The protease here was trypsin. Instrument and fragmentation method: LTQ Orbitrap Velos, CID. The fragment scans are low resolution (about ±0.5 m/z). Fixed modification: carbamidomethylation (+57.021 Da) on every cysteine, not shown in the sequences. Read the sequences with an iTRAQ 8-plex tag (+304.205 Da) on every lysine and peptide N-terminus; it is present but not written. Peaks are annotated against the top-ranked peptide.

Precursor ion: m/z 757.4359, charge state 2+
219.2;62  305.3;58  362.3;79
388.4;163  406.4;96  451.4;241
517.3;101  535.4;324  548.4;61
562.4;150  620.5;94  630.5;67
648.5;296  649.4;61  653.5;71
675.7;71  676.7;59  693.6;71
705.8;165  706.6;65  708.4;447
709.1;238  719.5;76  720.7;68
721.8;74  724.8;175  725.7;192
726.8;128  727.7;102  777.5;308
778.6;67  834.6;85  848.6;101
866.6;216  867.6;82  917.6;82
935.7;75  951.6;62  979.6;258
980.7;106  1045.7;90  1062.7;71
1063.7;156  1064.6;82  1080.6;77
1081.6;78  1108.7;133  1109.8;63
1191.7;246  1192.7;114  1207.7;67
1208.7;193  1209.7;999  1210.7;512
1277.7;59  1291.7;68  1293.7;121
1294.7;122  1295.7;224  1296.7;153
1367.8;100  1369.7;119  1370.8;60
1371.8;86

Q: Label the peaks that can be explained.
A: 406.4 -> b1 | 451.4 -> y1 | 517.3 -> b2-H2O | 535.4 -> b2 | 562.4 -> y2-NH3 | 620.5 -> a3 | 630.5 -> b3-H2O | 648.5 -> b3 | 649.4 -> b3 13C | 719.5 -> y4-H2O | 777.5 -> b4 | 778.6 -> b4 13C | 834.6 -> b5 | 848.6 -> y5-H2O | 866.6 -> y5 | 867.6 -> y5 13C | 917.6 -> b6-H2O | 935.7 -> b6 | 979.6 -> y6 | 980.7 -> y6 13C | 1045.7 -> b7-H2O | 1063.7 -> b7 | 1064.6 -> b7 13C | 1108.7 -> y7 | 1109.8 -> y7 13C

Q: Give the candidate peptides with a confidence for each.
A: TEIEGTQK (confidence 0.99)

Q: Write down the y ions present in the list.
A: y1, y5, y6 and y7.

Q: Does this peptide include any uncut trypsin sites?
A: Zero missed sites.

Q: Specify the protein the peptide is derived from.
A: Protein-tyrosine kinase 2-beta (Ptk2b, P70600, Rattus norvegicus), residues 937 to 944.